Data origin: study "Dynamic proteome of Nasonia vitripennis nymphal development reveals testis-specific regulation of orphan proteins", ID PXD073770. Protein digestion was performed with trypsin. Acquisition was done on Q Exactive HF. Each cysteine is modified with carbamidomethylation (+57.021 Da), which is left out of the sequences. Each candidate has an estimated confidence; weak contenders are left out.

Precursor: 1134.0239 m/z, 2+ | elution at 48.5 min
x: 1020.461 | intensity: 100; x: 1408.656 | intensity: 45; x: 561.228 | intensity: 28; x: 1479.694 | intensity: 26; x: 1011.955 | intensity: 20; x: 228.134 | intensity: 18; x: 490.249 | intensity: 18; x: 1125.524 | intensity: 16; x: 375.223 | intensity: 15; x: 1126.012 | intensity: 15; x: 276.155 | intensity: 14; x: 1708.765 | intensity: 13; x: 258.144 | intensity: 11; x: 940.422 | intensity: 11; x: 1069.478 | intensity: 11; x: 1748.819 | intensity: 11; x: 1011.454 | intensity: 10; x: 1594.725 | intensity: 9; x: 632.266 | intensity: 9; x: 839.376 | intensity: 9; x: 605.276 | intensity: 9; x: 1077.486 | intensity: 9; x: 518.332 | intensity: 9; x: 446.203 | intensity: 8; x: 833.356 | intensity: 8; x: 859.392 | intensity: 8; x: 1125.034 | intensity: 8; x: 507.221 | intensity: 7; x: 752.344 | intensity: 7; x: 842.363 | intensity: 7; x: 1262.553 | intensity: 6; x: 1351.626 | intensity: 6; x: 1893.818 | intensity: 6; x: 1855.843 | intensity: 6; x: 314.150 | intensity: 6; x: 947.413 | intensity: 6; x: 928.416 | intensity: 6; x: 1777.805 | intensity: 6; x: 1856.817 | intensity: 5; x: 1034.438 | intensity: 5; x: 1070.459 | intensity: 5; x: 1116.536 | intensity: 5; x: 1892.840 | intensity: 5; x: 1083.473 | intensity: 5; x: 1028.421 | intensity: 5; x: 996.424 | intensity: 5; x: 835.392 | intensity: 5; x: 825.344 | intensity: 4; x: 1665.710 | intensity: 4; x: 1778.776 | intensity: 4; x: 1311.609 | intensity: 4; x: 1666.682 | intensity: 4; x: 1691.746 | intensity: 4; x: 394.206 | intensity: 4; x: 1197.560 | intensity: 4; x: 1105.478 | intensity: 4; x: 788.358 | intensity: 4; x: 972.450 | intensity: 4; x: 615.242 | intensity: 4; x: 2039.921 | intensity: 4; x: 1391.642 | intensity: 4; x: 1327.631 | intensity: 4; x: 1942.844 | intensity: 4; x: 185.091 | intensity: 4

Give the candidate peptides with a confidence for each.
LNPSFNDAPNKETSFDDVEK
Confidence: 99%
Lower-ranked matches: none in contention

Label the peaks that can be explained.
int PS = 185.091, b2 = 228.134, y2-H2O = 258.144, y2 = 276.155, y3 = 375.223, b4-H2O = 394.206, int NPSF = 446.203, y4 = 490.249, int PSFND = 561.228, y5 = 605.276, int PSFNDA = 632.266, y6 = 752.344, b7 = 788.358, y7 = 839.376, b8-NH3 = 842.363, b8 = 859.392, y16^2 = 928.416, y8 = 940.422, y18-H2O^2 = 1011.454, y18-NH3^2 = 1011.955, y18^2 = 1020.461, y9 = 1069.478, y19^2 = 1077.486, parent-NH3^2 = 1125.524, y10 = 1197.560, y11 = 1311.609, b12 = 1327.631, y12-NH3 = 1391.642, y12 = 1408.656, y13 = 1479.694, y14 = 1594.725, y15-NH3 = 1691.746, y15 = 1708.765, b16 = 1777.805, y16 = 1855.843, b17 = 1892.840, y17 = 1942.844, y18 = 2039.921

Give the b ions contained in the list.
b2, b7, b8, b12, b16 and b17.

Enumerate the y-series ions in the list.
y2, y3, y4, y5, y6, y7, y8, y9, y10, y11, y12, y13, y14, y15, y16, y17, y18 and y19.

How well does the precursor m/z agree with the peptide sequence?
We calculate m/z 1134.0268, so the error is -2.5 ppm.